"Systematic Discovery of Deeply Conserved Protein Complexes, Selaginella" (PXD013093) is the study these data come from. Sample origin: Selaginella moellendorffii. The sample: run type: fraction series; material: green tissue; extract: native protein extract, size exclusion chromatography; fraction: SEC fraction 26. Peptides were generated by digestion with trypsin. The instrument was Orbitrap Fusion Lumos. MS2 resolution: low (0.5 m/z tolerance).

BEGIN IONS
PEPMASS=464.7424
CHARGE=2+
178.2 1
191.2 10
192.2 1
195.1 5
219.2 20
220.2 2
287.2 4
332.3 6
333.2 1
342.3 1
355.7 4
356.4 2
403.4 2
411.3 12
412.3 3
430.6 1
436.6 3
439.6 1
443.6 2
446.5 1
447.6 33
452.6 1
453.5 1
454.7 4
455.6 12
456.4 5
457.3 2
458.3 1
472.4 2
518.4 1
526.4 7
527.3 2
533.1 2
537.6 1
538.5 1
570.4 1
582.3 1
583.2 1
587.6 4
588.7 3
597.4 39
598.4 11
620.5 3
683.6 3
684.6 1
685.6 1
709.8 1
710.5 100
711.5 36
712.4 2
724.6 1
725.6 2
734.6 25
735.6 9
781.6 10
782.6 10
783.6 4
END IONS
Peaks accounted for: 191.2 [a2], 219.2 [b2], 332.3 [b3], 355.7 [y6²⁺], 403.4 [b4], 411.3 [y3], 412.3 [y3 iso1], 526.4 [y4], 527.3 [y4 iso1], 597.4 [y5], 598.4 [y5 iso1], 710.5 [y6], 711.5 [y6 iso1], 781.6 [y7], 782.6 [b7], 783.6 [b7 iso1]
Putative IDs: {"FAIADTYK": "very high, 99%"}
Modifications: none; Chemical formula: C44H65N9O13; Theoretical neutral mass: 927.4702 Da; Precursor error: +0.1 ppm; Backbone bonds with an ion: 6 of 7; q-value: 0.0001; Protein's organism: Selaginella moellendorffii; Precursor neutral mass: 927.470 Da; Order taken from the database: T6-Y7